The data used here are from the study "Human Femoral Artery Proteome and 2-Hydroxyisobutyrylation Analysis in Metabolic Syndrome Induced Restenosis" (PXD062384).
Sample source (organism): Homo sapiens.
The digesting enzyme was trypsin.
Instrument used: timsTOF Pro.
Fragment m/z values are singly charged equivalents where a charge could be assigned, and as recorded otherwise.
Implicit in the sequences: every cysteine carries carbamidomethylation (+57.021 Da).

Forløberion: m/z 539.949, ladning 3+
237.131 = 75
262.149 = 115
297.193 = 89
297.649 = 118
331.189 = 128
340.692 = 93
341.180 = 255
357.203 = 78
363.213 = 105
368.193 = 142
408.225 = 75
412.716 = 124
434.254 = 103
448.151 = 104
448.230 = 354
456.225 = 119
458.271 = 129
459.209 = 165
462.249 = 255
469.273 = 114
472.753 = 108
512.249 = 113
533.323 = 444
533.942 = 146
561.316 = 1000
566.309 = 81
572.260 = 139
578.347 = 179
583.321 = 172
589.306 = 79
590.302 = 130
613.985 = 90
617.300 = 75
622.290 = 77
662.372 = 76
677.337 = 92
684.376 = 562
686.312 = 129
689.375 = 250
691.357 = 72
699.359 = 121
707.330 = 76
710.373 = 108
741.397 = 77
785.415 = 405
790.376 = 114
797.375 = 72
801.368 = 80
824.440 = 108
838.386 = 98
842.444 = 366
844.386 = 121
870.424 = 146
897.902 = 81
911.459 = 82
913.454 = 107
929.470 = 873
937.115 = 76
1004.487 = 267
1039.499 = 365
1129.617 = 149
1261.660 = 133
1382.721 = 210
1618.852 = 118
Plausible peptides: {"VHGPGIQSGTTNKPN(-17.03)K": 0.65}
Peak annotations:
y3+: 341.180
y4+: 469.273
y5+: 583.321
y6+: 684.376
y7+: 785.415
y8+: 842.444
y9+: 929.470
y14++: 691.357
b2+: 237.131
b5+: 448.230
b6+: 561.316
b7+: 689.375
y8-H2O+: 824.440
y8-H2O++: 412.716
y9-H2O+: 911.459
y9-H2O++: 456.225
y10-H2O+: 1039.499
a6+: 533.323
p-H2O+++: 533.942